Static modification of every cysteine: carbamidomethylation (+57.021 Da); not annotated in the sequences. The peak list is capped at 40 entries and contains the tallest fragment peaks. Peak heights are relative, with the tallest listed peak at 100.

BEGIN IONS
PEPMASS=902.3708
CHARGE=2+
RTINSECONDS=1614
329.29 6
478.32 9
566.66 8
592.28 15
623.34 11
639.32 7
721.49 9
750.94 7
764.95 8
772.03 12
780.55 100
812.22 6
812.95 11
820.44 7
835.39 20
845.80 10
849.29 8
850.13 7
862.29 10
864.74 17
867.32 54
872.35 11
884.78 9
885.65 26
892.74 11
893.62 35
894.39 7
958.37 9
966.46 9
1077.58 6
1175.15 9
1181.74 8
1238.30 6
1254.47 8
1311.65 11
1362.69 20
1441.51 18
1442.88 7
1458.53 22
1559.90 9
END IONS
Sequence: IMTFGCQMNENDSEK
Confidence: confident
Mods: only the fixed ones; Elemental formula: C72H114N20O28S3; Backbone bonds with an ion: 10 of 14; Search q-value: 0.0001; Taxon: Eubacterium limosum; Precursor neutral mass: 1802.727 Da; Stretches of unproven order: C6-Q7, D12-K15
Fragment ions: 478.32 y4 | 592.28 y5 | 721.49 y6 | 835.39 y7 | 966.46 y8 | 1254.47 y10 | 1311.65 y11 | 1458.53 y12 | 1559.90 y13 | 780.55 y13²⁺ | 845.80 y14²⁺ | 1077.58 y9-NH3 | 329.29 b3-NH3 | 820.44 b7-H2O | 1441.51 b12 or y12-NH3 | 893.62 p-H2O²⁺

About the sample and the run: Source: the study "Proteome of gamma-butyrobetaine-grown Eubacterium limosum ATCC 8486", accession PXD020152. Sample: Eubacterium limosum. Conditions of this sample: strain: ATCC 8486; genome: CP019962.1; material: cells; treatment: gamma-butyrobetaine as growth substrate; dose: 50 mM; medium: defined anaerobic low salt medium. Digestion: trypsin. The mass spectrometer used for acquisition was Orbitrap Fusion. Fragments were measured at unit resolution, so match them within 0.5 m/z.